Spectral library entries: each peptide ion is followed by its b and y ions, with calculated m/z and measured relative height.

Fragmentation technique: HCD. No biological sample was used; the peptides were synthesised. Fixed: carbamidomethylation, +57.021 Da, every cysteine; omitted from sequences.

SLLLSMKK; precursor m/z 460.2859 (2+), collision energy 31
147.113,8% y1;
201.123,67% b2;
275.208,20% y2;
303.686,1% y5^2;
314.207,29% b3;
360.228,12% y6^2;
406.248,9% y3;
416.770,4% y7^2;
427.292,1% b4;
493.280,52% y4;
606.364,69% y5;
719.448,100% y6;
832.532,2% y7

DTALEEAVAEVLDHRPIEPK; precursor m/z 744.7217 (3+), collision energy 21
147.113,2% y1;
217.082,23% b2;
244.166,13% y2;
288.119,33% b3;
373.208,7% y3;
401.203,32% b4;
438.756,5% y7^2;
496.270,6% y8^2;
530.246,17% b5;
552.812,3% y9^2;
583.345,1% y5;
602.346,3% y10^2;
659.288,8% b6;
666.867,8% y11^2;
702.386,25% y12^2;
730.325,8% b7;
751.920,25% y13^2;
787.438,27% y14^2;
825.410,2% b15^2;
829.394,4% b8;
851.960,56% y15^2;
876.505,2% y7;
900.431,3% b9;
916.481,100% y16^2;
973.023,50% y17^2;
991.532,17% y8;
995.000,14% b18^2;
1008.542,47% y18^2;
1104.616,4% y9;
1128.542,2% b11

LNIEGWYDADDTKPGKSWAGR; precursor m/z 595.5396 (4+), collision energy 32
175.119,9% y1;
228.134,100% b2;
303.178,7% y3;
341.218,13% b3;
429.733,26% y8^2;
470.261,7% b4;
489.257,9% y4;
493.780,6% y9^2;
501.911,6% y14^3;
527.282,7% b5;
544.304,20% y10^2;
556.266,13% y15^3;
576.289,14% y5;
601.817,17% y11^2;
659.331,37% y12^2;
694.849,46% y13^2;
704.384,4% y6;
713.362,6% b6;
752.363,76% y14^2;
761.405,7% y7;
833.895,59% y15^2;
858.458,48% y8;
955.445,20% y17^2;
1019.966,12% y18^2

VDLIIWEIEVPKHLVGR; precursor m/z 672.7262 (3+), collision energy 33
175.119,8% y1;
215.103,22% b2;
232.140,3% y2;
291.180,2% y5^2;
328.187,62% b3;
331.209,5% y3;
403.753,10% y7^2;
441.271,14% b4;
444.293,6% y4;
453.288,6% y8^2;
517.809,2% y9^2;
574.351,20% y10^2;
581.352,13% y5;
638.872,18% y11^2;
731.912,47% y12^2;
788.454,45% y13^2;
806.500,100% y7;
844.996,13% y14^2;
901.538,5% y15^2;
905.568,24% y8;
959.051,2% y16^2;
1034.611,30% y9;
1147.695,19% y10;
1276.737,16% y11;
1462.817,6% y12

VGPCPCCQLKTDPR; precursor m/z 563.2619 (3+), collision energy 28
157.097,2% b2;
175.119,3% y1;
272.172,100% y2;
387.199,1% y3;
414.181,4% b4;
488.246,1% y4;
509.261,1% y8^2;
511.233,12% b5;
589.276,1% y9^2;
616.341,1% y5;
637.803,18% y10^2;
651.294,1% b11^2;
708.807,22% b12^2;
717.818,4% y11^2;
729.425,1% y6;
766.344,4% y12^2;
794.855,4% y13^2;
959.353,1% b8;
1017.515,1% y8;
1072.437,1% b9;
1274.598,1% y10

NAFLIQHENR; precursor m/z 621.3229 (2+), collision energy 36
175.119,13% y1;
186.087,48% b2;
289.162,31% y2;
333.156,100% b3;
342.165,3% y5^2;
398.707,8% y6^2;
418.204,16% y3;
446.240,12% b4;
455.249,7% y7^2;
528.783,10% y8^2;
555.263,53% y4;
559.324,2% b5;
564.301,4% y9^2;
683.322,77% y5;
796.406,98% y6;
909.490,72% y7;
1056.558,40% y8;
1127.596,2% y9

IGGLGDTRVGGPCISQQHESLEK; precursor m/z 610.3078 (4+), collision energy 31
147.113,20% y1;
171.113,26% b2;
228.134,34% b3;
276.155,8% y2;
341.218,2% b4;
371.690,3% y6^2;
389.239,2% y3;
476.271,12% y4;
513.267,2% b6;
540.793,2% b12^2;
543.265,15% y9^2;
599.807,4% y10^2;
605.314,11% y5;
620.809,5% b13^2;
642.655,32% y17^3;
680.997,5% y18^3;
700.004,43% y19^3;
728.348,7% y12^2;
737.699,15% y20^3;
742.373,23% y6;
756.706,39% y21^3;
775.713,100% y22^3;
785.370,5% y14^2;
834.904,2% y15^2;
870.432,22% y7;
963.479,12% y17^2;
998.490,9% y8;
1020.992,2% y18^2;
1025.492,4% b20^2;
1049.503,21% y19^2;
1085.522,27% y9;
1198.606,7% y10;
1240.610,2% b13